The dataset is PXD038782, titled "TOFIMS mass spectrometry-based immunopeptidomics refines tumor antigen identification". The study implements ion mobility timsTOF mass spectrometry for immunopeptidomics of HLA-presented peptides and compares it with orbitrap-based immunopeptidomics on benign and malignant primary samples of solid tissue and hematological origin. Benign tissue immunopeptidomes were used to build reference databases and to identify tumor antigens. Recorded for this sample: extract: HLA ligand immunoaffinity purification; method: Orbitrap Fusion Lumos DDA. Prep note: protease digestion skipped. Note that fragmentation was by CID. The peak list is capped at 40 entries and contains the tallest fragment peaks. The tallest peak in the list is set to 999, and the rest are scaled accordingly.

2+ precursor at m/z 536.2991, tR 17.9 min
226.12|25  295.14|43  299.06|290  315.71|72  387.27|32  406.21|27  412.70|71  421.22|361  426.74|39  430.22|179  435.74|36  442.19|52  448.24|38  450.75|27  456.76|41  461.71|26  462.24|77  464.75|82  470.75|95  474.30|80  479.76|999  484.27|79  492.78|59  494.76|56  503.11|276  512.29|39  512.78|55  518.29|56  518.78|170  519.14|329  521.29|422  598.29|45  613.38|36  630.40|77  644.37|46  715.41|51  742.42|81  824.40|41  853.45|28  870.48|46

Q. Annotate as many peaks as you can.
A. 387.27 y3+ +RVL, 474.30 y4+ +S, 630.40 y5+ +R, 315.71 y5++, 492.78 y8++ +PQE, 442.19 b4+, 598.29 b5+ +R, 421.22 b7++ +SR, 470.75 b8++ +V, 613.38 y5-NH3+, 742.42 y6-NH3+, 870.48 y7-NH3+, 435.74 y7-NH3++, 484.27 y8-NH3++, 295.14 b3-H2O+, 824.40 b7-NH3+, 412.70 b7-NH3++, 462.24 b8-NH3++

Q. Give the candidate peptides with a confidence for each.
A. SPQERSRVL, confident, 99%

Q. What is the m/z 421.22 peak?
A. The peak at m/z 421.22 is b7++: the first 7 residues (SPQERSR), charge 2+.